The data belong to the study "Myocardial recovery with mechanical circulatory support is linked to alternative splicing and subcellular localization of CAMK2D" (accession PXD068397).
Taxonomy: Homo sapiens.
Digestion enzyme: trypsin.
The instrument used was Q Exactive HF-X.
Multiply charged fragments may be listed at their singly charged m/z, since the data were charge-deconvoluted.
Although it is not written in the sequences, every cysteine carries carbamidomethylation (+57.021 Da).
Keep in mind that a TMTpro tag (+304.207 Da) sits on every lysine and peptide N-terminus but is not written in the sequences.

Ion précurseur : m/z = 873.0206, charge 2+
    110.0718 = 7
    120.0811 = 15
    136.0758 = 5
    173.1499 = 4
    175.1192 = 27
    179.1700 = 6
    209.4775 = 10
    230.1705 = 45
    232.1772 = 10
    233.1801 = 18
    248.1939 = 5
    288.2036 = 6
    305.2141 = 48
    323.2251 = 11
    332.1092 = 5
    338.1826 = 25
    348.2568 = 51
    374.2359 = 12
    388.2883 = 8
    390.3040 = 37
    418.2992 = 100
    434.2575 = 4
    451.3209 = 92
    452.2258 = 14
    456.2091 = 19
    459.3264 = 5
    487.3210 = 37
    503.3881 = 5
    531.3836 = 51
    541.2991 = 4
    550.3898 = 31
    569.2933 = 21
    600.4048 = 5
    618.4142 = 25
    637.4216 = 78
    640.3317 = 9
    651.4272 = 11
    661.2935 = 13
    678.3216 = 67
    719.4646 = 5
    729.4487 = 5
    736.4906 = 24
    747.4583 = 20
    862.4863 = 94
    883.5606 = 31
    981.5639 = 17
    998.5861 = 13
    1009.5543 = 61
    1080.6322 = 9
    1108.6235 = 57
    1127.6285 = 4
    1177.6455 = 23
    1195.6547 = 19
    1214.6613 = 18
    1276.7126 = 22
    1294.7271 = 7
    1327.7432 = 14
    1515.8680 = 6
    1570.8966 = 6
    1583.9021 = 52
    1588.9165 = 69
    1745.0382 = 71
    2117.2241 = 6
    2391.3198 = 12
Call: LLSEDFVSVK (confidence 99%)
Elemental formula: C68[13C]14H135N13[15N]4O23
Calculated monoisotopic mass: 1744.0268 Da
Precursor error: -0.1 ppm
Explained intensity: 62%
Bonds covered: 9 of 9
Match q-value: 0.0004
Source protein: Spermatogenesis-associated protein 20 (SPATA20, Q8TB22)
Position in protein: 129-138
Residues the ladder does not order: none
Labelled peaks:
- y1, 451.3209
- y2, 550.3898
- y3, 637.4216
- y4, 736.4906
- y5, 883.5606
- y6, 998.5861
- y7, 1127.6285
- y8, 1214.6613
- y9, 1327.7432
- b1, 418.2992
- b2, 531.3836
- b3, 618.4142
- b4, 747.4583
- b5, 862.4863
- b6, 1009.5543
- b7, 1108.6235
- b8, 1195.6547
- b9, 1294.7271
- y4-17, 719.4646
- y6-17, 981.5639
- b3-18, 600.4048
- b4-18, 729.4487
- b8-18, 1177.6455
- b9-18, 1276.7126
- a1, 390.3040
- a2, 503.3881
- a7, 1080.6322
- precursor, 1745.0382
- internal-SED, 332.1092
- Imm-F, 120.0811
- cleaved tag, 305.2141